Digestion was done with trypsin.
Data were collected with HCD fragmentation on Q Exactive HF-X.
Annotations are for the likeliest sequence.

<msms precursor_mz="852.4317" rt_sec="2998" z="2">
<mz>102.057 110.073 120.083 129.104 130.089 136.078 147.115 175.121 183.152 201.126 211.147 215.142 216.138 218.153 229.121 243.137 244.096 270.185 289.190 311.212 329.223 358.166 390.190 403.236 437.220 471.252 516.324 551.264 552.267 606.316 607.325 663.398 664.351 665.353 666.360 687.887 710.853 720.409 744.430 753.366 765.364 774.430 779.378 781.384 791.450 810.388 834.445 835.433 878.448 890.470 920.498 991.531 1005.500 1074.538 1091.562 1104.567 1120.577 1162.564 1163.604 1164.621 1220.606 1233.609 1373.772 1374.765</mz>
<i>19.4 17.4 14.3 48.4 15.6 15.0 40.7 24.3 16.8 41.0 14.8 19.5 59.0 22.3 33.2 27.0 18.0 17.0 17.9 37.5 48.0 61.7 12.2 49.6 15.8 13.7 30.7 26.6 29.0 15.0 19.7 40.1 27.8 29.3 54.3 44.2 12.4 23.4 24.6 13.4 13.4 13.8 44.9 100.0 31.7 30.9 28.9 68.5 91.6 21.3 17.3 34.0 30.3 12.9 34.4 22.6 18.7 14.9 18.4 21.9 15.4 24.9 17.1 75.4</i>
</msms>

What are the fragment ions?
b3 (358.17); y1-H2O (129.10); a2 (201.13); y1 (147.12); b2 (229.12); y10 (1005.50); y12 (1233.61); y11 (1104.57); y2 (218.15); y9 (890.47); immonium E (102.06); y1-NH3 (130.09); b4 (471.25)

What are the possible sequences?
DIEIEVDGGINETTAK
P(correct): 99%